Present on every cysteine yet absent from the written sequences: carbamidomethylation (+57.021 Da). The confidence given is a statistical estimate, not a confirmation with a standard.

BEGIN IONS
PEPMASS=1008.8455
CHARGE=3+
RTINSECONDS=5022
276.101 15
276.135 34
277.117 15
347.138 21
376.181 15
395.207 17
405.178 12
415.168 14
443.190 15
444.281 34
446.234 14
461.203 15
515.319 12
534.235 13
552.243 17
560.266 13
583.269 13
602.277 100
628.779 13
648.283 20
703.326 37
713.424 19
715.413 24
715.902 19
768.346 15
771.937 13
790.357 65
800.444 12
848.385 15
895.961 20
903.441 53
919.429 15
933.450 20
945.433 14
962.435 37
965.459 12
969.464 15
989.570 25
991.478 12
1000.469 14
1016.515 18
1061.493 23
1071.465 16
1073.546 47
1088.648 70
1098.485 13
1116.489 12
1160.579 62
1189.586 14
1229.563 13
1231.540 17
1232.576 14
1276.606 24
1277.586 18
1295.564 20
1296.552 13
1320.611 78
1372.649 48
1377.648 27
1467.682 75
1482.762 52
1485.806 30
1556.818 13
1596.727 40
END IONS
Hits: {"KEATAIVYLVPFSEVTSQVNCE[Methyl]VNGQK": "40%"}
Fragment assignments: 1088.65 [b10], 1160.58 [b21-NH3++], 962.44 [y8], 1377.65 [y12], 989.57 [b9], 1276.61 [y11], 1061.49 [y9], 713.42 [b7], 848.39 [y7], 461.20 [internal-PFSE], 446.23 [y4], 1189.59 [y10]

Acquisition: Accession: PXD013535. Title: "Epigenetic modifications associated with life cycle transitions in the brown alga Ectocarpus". Sample origin: Ectocarpus siliculosus. Recorded for this sample: strain: Ec32; material: histones from isolated nuclei; extract: acid-extracted histones, SDS-PAGE gel band, protease digest. enzyme=trypsin. Instrument: Q Exactive HF-X (fragmentation by HCD).